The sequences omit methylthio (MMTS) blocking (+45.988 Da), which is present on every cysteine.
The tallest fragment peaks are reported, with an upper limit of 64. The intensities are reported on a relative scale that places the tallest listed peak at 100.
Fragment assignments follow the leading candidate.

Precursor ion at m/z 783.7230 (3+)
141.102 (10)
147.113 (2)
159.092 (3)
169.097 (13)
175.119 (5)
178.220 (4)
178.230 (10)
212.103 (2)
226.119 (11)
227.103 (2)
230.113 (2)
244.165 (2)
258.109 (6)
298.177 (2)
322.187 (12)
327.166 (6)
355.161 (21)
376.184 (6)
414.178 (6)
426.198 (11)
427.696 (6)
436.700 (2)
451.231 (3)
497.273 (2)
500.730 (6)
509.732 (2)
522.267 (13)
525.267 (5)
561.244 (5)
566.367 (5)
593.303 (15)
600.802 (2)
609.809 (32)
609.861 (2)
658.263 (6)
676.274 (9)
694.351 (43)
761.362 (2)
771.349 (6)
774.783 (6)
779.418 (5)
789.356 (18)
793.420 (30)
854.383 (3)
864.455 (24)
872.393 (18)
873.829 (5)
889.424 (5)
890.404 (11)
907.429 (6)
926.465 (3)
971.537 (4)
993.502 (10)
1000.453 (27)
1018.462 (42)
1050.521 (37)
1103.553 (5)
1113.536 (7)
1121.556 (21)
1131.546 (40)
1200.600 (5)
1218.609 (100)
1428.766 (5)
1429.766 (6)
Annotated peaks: internal PA-CO 141.102, internal PA 169.097, y1 175.119, internal TQ-H2O 212.103, y3++ 226.119, internal TQ 230.113, internal AGE 258.109, y2 322.187, internal PAGE 355.161, internal FDL 376.184, b3 414.178, internal PAGEA 426.198, b7-H2O++ 436.700, y3 451.231, b8-H2O++ 500.730, b8++ 509.732, y4 522.267, internal PAGEAV 525.267, b4 561.244, y5 593.303, y12-H2O++ 600.802, y12++ 609.809, b5-H2O 658.263, b5 676.274, y6 694.351, a6 761.362, b6-H2O 771.349, b6 789.356, y7 793.420, y8 864.455, b7-H2O 872.393, b7 890.404, y9 993.502, b8-H2O 1000.453, b8 1018.462, y10 1050.521, y11-H2O 1103.553, b9-H2O 1113.536, y11 1121.556, b9 1131.546, y12-H2O 1200.600, y12 1218.609
Best match: EFHFDLTQIPAGEAVTAAEFR
Posterior probability: 0.99
Elemental formula: C107H157N27O33; Theoretical neutral mass: 2348.1437 Da; Precursor mass error: +1.5 ppm; Intensity explained: 87%; Backbone bonds with an ion: 18 of 20; Order not shown by the fragments: E1-H3

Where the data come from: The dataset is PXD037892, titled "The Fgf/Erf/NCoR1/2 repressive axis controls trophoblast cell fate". Species sampled: Mus musculus. Conditions of this sample: strain: TSGFP trophoblast stem cell line; material: trophoblast stem cells; genotype: Tbl1x-3xFlag overexpression; treatment: PD0325901; dose: 3 µM; extract: anti-FLAG co-immunoprecipitation of nuclear extract, on-bead digest; method: Orbitrap Fusion Lumos. The digest was prepared with trypsin. Fragmentation mode: HCD.